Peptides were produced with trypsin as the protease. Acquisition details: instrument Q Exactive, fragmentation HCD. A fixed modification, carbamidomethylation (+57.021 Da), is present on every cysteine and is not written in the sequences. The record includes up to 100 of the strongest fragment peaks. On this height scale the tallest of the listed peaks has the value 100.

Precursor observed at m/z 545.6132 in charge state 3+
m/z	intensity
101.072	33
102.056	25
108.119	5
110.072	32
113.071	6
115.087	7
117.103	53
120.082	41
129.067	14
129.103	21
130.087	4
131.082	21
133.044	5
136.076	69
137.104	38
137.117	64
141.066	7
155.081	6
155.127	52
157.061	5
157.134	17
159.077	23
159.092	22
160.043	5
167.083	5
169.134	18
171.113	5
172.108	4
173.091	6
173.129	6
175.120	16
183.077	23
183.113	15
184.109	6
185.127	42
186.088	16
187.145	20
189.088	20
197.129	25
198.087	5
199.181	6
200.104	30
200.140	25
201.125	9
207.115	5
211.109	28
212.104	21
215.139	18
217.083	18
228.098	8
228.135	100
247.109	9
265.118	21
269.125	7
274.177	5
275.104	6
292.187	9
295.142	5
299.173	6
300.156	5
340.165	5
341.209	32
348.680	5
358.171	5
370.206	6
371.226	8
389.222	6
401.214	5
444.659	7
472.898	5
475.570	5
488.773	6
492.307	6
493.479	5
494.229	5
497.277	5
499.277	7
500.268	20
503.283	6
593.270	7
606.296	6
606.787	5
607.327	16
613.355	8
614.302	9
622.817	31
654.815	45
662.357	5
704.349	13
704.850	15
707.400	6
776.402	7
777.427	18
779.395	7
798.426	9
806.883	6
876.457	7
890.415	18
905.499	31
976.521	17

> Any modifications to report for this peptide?
Yes, this peptide carries oxidation on M6, a heavy SILAC label on K9 and a heavy SILAC label on K13.

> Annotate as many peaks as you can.
y1 +K[Label:13C(6)15N(2)] 155.127; y2 +W 341.209; y5 +K[Label:13C(6)15N(2)]TE 707.400; y10(2+) 654.815; y11(2+) +V 704.349; b2 +VQ 228.135; y1-H2O 137.117; y10-CH4SO(2+) 622.817; b2-NH3 211.109; a2 200.140; Imm-Q 101.072; Imm-E 102.056; Imm-W 159.092; y11(2+)+i 704.850

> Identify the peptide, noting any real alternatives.
VQVPNM[Oxidation]QDK[Label:13C(6)15N(2)]TEWK[Label:13C(6)15N(2)] (almost certain)